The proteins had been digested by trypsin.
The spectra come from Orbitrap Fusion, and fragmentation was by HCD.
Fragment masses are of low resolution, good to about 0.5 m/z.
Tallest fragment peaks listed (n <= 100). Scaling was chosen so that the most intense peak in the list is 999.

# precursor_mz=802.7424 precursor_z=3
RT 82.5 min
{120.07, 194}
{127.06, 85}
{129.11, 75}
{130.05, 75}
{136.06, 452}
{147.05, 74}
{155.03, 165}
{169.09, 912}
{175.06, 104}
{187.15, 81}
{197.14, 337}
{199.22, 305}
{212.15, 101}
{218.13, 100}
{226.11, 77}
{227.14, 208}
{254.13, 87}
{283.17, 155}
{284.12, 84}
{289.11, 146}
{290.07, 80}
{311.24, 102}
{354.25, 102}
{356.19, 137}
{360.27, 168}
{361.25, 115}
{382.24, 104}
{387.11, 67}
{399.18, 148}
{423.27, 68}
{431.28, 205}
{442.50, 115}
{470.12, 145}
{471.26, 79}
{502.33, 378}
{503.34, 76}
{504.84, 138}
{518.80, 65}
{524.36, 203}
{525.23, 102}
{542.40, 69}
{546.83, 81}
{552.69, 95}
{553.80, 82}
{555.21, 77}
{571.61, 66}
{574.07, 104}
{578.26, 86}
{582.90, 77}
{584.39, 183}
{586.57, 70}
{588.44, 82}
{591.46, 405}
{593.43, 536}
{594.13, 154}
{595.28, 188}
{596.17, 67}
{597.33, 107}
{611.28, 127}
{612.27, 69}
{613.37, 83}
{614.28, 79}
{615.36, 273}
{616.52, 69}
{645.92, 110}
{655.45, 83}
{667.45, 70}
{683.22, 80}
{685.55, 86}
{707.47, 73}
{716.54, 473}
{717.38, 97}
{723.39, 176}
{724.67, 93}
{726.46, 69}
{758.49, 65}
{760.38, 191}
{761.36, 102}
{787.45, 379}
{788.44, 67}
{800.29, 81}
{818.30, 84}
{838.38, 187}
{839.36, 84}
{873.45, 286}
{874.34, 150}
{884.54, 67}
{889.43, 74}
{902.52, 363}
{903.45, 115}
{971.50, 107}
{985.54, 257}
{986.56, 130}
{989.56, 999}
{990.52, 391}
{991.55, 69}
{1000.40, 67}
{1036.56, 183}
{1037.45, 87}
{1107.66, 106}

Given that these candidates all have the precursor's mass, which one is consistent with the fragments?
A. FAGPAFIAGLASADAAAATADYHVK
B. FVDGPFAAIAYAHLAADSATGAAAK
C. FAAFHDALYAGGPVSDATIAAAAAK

The answer is C.

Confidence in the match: 0.99
Fragment ions:
m/z 989.56: y11
m/z 593.43: y13 2+
m/z 716.54: y8
m/z 136.06: Imm-Y
m/z 990.52: y11 isotope
m/z 787.45: y9
m/z 502.33: y6
m/z 902.52: y10
m/z 873.45: b8
m/z 615.36: y7
m/z 985.54: y21 2+
m/z 431.28: y5
m/z 120.07: Imm-F
m/z 760.38: b7
m/z 1036.56: b9
m/z 360.27: y4
m/z 874.34: b8 isotope
m/z 289.11: y3
m/z 611.28: b12 2+
m/z 903.45: y10 isotope
m/z 971.50: y11-H2O
m/z 1107.66: b10
m/z 761.36: b7 isotope
m/z 218.13: y2
m/z 717.38: y8 isotope
m/z 1037.45: b9 isotope
m/z 582.90: b11 2+
m/z 503.34: y6 isotope
m/z 129.11: y1-H2O
m/z 147.05: y1
m/z 616.52: y7 isotope
m/z 788.44: y9 isotope
m/z 884.54: y10-H2O
m/z 758.49: y17-H2O 2+
m/z 518.80: b9 2+